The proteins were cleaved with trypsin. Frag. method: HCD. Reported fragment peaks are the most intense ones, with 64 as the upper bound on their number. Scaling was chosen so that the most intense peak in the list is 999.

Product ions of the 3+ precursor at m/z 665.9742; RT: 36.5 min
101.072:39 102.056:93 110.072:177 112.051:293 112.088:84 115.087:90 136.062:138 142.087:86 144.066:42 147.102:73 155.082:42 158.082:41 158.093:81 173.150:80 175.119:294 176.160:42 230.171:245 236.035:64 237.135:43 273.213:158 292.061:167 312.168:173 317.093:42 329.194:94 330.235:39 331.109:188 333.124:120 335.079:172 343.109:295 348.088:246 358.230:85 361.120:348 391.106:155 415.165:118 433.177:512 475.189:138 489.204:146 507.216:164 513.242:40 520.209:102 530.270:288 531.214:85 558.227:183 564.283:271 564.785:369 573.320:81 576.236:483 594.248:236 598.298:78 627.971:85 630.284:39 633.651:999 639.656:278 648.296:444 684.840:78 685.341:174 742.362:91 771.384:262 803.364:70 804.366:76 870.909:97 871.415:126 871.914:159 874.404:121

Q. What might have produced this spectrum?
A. [TMT6plex]-QNTES[Phospho]PRASADNSPGR - confident

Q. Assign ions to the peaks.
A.
| m/z | ion |
|---|---|
| 564.785 | y11^2+ isotope |
| 175.119 | y1 |
| 530.270 | y5 |
| 564.283 | y11^2+ |
| 771.384 | b5-H3PO4 |
| 230.171 | intact tag |
| 685.341 | b4-NH3 |
| 312.168 | y3-NH3 |
| 874.404 | y9 |
| 329.194 | y3 |
| 102.056 | imm E |
| 358.230 | b1 |
| 112.088 | imm R-NH3 |
| 573.320 | b3 |
| 158.093 | y1-NH3 |
| 684.840 | b11-H3PO4^2+ |
| 598.298 | int(PRASAD) |
| 803.364 | y8 |
| 513.242 | y5-NH3 |
| 101.072 | imm Q |
| 330.235 | a1 |

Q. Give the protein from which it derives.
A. Rho GTPase-activating protein 39 (Arhgap39, P59281), residues 111 to 126.

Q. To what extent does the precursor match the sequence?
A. The calculated m/z is 665.9743, so the error is -0.1 ppm.

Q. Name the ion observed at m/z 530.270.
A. The peak at m/z 530.270 comes from y5, that is, the last 5 residues (NSPGR), charge 1+.

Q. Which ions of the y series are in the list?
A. y1, y3, y5, y8, y9 and y11.